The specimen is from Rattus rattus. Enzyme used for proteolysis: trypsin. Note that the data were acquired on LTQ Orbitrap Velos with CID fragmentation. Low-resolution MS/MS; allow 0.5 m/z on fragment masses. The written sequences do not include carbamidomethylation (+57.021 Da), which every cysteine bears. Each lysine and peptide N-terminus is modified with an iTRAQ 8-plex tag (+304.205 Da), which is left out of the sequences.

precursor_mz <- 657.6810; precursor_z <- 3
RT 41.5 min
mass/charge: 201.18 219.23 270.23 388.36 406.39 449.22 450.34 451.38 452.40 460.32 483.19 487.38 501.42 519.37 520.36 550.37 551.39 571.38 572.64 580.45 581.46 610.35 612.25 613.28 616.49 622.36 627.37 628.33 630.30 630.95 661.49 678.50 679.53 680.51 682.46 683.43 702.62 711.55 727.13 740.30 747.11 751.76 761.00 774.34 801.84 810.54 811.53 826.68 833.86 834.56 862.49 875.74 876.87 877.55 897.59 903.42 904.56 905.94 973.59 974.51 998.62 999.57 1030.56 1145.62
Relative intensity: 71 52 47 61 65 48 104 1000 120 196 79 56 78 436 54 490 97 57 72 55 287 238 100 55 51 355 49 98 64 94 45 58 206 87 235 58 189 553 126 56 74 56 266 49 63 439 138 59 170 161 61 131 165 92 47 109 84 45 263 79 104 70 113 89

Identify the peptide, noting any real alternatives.
TIYQYGDM(ox)EVK - high, 99%

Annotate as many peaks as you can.
406.39 = b1, 451.38 = y1, 452.40 = y1 13C, 487.38 = b5 2+, 501.42 = b2-H2O, 519.37 = b2, 520.36 = b2 13C, 550.37 = y2, 551.39 = y2 13C, 581.46 = y7 2+, 661.49 = y3-H2O, 679.53 = y3, 680.51 = y3 13C, 682.46 = b3, 683.43 = b3 13C, 702.62 = b9-H2O 2+, 711.55 = b9 2+, 727.13 = y9 2+, 761.00 = b10 2+, 810.54 = b4, 811.53 = b4 13C, 973.59 = b5, 974.51 = b5 13C, 998.62 = y6, 999.57 = y6 13C, 1030.56 = b6, 1145.62 = b7